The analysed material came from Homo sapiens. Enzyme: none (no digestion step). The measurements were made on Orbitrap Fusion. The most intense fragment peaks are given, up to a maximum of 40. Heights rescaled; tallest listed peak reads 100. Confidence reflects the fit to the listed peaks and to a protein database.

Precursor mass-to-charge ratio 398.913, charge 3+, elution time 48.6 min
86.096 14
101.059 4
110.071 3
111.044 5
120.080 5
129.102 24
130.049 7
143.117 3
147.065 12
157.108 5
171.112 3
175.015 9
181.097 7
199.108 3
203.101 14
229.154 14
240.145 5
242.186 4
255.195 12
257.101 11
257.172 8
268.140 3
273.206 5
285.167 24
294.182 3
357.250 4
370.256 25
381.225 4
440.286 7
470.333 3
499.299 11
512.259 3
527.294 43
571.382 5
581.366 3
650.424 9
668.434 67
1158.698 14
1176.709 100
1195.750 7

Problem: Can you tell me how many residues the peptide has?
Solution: Residue count: 10.

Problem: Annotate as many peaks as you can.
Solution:
m/z 229.15: y2 +PL
m/z 357.25: y3 +K
m/z 470.33: y4 +L
m/z 571.38: y5 +T
m/z 668.43: y6 +P
m/z 285.17: b2 +RQ
m/z 527.29: b4 +LE
m/z 650.42: y6-H2O
m/z 268.14: b2-NH3
m/z 381.23: b3-NH3
m/z 257.17: a2
m/z 370.26: a3
m/z 499.30: a4
m/z 171.11: int. PT-CO
m/z 181.10: int. PT-H2O
m/z 199.11: int. PT
m/z 242.19: int. LK
m/z 440.29: int. PTLK
m/z 86.10: imm. L/I

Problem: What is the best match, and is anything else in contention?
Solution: RQLEPTLKPL (confident)

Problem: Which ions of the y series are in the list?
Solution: y2, y3, y4, y5 and y6.

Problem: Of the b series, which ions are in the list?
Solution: b2 and b4.